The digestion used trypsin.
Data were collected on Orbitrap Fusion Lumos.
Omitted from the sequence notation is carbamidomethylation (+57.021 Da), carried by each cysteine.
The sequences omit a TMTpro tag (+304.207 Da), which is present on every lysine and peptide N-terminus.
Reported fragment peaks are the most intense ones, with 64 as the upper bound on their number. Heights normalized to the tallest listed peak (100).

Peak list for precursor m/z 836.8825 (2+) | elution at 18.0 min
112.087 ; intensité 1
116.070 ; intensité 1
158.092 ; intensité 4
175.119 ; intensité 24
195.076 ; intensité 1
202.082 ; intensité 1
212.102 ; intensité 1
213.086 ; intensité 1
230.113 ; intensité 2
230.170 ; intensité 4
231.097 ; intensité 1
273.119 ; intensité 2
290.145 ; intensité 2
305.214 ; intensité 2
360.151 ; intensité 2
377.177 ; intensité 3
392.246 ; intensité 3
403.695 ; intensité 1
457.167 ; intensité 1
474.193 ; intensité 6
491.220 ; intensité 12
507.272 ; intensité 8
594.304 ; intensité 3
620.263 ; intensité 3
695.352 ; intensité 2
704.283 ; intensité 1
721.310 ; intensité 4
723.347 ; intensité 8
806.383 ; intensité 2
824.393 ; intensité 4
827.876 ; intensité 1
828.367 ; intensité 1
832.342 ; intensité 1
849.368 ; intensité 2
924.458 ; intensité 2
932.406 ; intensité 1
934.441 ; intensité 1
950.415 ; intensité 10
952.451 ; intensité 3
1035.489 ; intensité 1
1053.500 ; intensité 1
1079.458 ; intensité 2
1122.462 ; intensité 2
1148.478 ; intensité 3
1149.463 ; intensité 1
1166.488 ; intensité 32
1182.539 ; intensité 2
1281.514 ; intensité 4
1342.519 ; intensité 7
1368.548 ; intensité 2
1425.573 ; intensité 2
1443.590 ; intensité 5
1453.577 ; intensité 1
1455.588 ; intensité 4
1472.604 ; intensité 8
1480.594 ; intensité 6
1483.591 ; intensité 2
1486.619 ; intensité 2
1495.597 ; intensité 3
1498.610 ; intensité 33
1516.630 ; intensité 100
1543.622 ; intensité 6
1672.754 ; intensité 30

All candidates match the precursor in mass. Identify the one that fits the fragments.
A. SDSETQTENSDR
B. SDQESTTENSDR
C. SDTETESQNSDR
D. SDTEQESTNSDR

A, sequence SDSETQTENSDR. Matched b and y ion counts: 19 for A, 13 for B, 9 for C and 9 for D.

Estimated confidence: 99%
Fragment assignments:
Imm-R-NH3: 112.087
y1-NH3: 158.092
y1: 175.119
int(NS): 202.082
int(TQ-H2O): 212.102
int(ET-H2O): 213.086
int(TQ): 230.113
int(ET): 231.097
y2-NH3: 273.119
y2: 290.145
cleaved tag: 305.214
y3-NH3: 360.151
y3: 377.177
b1: 392.246
y4-NH3: 474.193
y4: 491.220
b2: 507.272
b3: 594.304
y5: 620.263
a4: 695.352
y6-NH3: 704.283
y6: 721.310
b4: 723.347
b5-H2O: 806.383
b5: 824.393
precursor-H2O^2+: 827.876
precursor-NH3^2+: 828.367
y7-NH3: 832.342
y7: 849.368
a6: 924.458
y8-H2O: 932.406
b6-H2O: 934.441
y8: 950.415
b6: 952.451
b7-H2O: 1035.489
b7: 1053.500
y9: 1079.458
y10-H2O: 1148.478
y10-NH3: 1149.463
y10: 1166.488
b8: 1182.539
y11: 1281.514
precursor: 1672.754